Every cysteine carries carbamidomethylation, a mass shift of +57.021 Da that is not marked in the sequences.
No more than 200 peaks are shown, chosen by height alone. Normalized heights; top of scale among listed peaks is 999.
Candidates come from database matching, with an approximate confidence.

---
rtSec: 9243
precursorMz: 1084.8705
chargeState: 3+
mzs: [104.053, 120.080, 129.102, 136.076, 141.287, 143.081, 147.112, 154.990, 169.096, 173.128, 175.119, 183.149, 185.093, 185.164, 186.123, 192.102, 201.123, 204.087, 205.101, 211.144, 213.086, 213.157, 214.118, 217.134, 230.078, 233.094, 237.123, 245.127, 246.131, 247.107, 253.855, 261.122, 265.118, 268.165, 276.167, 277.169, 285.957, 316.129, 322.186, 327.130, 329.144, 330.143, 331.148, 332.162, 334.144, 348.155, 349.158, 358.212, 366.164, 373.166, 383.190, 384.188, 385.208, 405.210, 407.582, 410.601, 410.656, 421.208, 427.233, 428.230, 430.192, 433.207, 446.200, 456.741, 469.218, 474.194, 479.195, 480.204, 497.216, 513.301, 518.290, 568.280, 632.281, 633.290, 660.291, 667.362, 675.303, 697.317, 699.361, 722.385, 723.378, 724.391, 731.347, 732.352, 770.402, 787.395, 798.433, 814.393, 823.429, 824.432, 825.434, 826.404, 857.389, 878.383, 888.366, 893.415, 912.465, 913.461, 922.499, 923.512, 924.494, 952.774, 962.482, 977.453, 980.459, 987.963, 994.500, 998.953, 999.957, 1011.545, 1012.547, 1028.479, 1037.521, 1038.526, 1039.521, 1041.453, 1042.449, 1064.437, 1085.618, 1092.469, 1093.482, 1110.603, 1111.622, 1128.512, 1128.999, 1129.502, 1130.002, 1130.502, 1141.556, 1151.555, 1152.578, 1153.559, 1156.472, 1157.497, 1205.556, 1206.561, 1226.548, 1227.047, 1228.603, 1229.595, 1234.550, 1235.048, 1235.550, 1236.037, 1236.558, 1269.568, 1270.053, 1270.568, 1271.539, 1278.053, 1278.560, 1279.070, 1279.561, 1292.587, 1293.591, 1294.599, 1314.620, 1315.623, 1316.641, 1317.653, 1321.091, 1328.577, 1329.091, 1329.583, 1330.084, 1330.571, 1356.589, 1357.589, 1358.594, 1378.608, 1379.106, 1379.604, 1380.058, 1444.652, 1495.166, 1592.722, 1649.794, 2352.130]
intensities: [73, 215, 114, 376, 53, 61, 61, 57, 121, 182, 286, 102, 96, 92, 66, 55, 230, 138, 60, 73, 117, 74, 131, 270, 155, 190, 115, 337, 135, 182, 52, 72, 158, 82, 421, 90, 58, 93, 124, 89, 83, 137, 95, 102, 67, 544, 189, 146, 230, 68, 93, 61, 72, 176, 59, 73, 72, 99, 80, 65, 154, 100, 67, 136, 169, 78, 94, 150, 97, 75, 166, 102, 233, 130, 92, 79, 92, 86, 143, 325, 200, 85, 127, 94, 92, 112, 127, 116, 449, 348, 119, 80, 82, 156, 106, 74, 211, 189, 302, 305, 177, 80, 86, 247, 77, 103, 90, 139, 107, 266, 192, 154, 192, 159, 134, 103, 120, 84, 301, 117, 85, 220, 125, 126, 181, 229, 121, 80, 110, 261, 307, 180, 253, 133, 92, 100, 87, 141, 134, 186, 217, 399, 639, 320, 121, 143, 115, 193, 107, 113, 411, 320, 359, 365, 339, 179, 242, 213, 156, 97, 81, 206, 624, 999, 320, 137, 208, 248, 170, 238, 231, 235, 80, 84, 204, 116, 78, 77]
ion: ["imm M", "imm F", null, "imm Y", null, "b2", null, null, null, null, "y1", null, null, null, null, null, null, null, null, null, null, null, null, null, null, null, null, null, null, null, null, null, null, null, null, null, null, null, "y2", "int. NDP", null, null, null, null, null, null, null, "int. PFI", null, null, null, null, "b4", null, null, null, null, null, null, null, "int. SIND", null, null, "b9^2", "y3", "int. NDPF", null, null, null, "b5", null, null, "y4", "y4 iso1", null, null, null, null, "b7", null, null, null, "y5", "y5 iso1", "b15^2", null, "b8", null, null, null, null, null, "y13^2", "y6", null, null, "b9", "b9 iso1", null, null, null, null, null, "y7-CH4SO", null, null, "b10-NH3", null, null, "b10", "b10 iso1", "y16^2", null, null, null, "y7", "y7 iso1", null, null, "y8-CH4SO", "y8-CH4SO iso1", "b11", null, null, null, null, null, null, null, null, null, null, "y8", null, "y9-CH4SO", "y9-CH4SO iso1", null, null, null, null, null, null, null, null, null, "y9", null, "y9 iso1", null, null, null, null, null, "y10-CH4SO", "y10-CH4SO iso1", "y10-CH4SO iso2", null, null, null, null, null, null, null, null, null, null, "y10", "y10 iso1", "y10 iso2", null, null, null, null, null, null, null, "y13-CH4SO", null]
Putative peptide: AALEKGEVNVVSINDPFISLDYM(+15.99)VYM(+15.99)FR
Confidence: 0.99
PTMs: oxidation on M23 and oxidation on M26
Molecular formula: C147H226N34O45S2
Calculated monoisotopic mass: 3251.5883 Da
Precursor error: +0.4 ppm
Share of listed intensity explained: 26%
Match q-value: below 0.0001
Source protein: Glyceraldehyde-3-phosphate dehydrogenase (DPMN_123012, A0A9D4GTI0)
Position in protein: 21-48
Order not shown by the fragments: L3-E4, G6-E7, I13-D15, P16-I18

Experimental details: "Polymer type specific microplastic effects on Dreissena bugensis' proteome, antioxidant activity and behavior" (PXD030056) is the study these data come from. The sample was sourced from Dreissena rostriformis bugensis. Experimental condition: material: digestive gland. The proteins underwent trypsin digestion. The data come from Q Exactive HF-X.